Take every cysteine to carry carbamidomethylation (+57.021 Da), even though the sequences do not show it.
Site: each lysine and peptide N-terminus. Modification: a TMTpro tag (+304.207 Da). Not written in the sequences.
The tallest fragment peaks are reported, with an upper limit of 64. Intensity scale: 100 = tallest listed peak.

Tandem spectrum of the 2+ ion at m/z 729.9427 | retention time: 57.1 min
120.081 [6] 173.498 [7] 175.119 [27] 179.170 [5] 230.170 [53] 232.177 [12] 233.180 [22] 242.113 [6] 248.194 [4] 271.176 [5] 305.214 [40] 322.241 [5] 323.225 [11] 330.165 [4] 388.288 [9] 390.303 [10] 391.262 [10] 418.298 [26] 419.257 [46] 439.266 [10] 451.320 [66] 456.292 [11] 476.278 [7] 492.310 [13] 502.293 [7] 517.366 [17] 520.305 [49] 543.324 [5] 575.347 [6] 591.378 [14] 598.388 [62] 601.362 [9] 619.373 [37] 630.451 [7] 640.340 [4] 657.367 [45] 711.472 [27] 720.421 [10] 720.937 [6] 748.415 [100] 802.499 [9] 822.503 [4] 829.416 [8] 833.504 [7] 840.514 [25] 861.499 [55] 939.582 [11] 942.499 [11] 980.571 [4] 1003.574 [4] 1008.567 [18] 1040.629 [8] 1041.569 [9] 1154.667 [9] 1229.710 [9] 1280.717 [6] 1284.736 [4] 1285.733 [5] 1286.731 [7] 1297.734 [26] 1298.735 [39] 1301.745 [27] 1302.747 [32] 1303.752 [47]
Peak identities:
451.320 → y1
598.388 → y2
711.472 → y3
840.514 → y4
939.582 → y5
1040.629 → y6
419.257 → b1
520.305 → b2
619.373 → b3
748.415 → b4
861.499 → b5
1008.567 → b6
822.503 → y4-H2O
502.293 → b2-H2O
601.362 → b3-H2O
391.262 → a1
492.310 → a2
591.378 → a3
720.421 → a4
833.504 → a5
980.571 → a6
720.937 → precursor-H2O²⁺
330.165 → TVE internal
120.081 → imm(F)
305.214 → cleaved tag
Assignment: NTVEIFK (high, 99%)
PTMs: only the fixed ones | Formula: C55[13C]14H113N11[15N]4O18 | Theoretical neutral mass: 1457.8739 Da | Share of listed intensity explained: 53% | Cleavages seen: 6 of 6 | Organism: Rattus norvegicus

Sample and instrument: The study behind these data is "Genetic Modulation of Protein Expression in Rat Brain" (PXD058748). Species of origin: Rattus norvegicus. Sample conditions: material: whole brain. The protease here was trypsin. Instrument used: Orbitrap Fusion. Fragmentation used: HCD.